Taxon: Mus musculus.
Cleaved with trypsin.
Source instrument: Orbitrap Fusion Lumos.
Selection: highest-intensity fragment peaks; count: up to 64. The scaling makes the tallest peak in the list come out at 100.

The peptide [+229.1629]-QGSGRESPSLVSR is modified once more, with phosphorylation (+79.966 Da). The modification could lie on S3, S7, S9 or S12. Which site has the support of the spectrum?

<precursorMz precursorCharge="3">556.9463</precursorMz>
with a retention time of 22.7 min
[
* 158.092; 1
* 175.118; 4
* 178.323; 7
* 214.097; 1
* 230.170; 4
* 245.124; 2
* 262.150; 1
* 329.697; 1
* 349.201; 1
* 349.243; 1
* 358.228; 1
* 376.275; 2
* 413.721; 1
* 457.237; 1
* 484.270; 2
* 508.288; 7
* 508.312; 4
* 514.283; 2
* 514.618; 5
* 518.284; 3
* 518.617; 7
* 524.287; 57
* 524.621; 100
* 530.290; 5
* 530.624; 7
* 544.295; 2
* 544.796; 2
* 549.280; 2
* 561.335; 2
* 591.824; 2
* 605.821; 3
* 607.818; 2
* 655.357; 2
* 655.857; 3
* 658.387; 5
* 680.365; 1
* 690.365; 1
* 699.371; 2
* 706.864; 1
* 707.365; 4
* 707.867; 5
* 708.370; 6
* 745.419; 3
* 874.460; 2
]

The peptide is [+229.1629]-QGS[+79.9663]GRESPSLVSR; the site is S3. y10(2+) at 544.295, y7 at 745.419 and y8 at 874.460 can be explained by S3 but not by S7. It is S3, and not S9, that fits y6 at 658.387, y7 at 745.419 and y8 at 874.460. The observation of y6 at 658.387, y7 at 745.419 and y8 at 874.460 is consistent with S3 and inconsistent with S12.

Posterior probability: 99%
Ion assignments: 175.118 [y1 +R], 262.150 [y2 +S], 561.335 [y5 +SLV], 658.387 [y6 +P], 329.697 [y6(2+)], 745.419 [y7 +S], 874.460 [y8 +E], 544.295 [y10(2+) +GR], 358.228 [b1 +[+229.1629]-Q], 158.092 [y1-17], 245.124 [y2-17], 484.270 [b3-98], 349.201 [b5-98(2+)], 413.721 [b6-98(2+)], 457.237 [b7-98(2+)], 549.280 [b9-98(2+)], 605.821 [b10-98(2+)], 655.357 [b11-98(2+)], 524.287 [p-98(3+)], 230.170 [whole tag], 524.621 [p-98(3+) iso1], 655.857 [b11-98(2+) iso1]